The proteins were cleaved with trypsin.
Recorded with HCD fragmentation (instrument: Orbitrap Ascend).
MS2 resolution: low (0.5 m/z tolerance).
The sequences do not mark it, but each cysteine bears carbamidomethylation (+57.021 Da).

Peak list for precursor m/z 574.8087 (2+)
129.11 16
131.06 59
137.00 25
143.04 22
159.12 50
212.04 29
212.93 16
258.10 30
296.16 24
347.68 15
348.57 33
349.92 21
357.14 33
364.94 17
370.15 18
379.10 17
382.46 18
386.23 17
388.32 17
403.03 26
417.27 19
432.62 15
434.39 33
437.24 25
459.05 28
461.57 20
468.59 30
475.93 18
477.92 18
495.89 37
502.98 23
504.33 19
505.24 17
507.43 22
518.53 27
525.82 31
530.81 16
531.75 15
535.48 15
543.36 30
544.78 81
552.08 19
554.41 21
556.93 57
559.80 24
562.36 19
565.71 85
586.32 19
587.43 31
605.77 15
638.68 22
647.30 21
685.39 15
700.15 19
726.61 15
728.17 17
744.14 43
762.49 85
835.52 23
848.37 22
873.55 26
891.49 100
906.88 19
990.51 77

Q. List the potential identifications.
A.
#1 SAVEDEGLK(+8.01)GK(+8.01) (very high, 99%)

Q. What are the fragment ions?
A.
y2 212.04
y3 348.57
y4 461.57
y5 518.53
y6 647.30
y7 762.49
y8 891.49
y9 990.51
y9^2 495.89
b2 159.12
b3 258.10
a2 131.06
parent-18^2 565.71

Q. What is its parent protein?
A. Heat shock 70 kDa protein 1A (HSPA1A, P0DMV8), residues 551 to 561.

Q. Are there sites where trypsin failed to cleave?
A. It has none.

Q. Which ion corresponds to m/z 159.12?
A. What appears at m/z 159.12 is b2, namely the first 2 residues (SA), charge 1+.

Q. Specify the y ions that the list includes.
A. y2, y3, y4, y5, y6, y7, y8 and y9.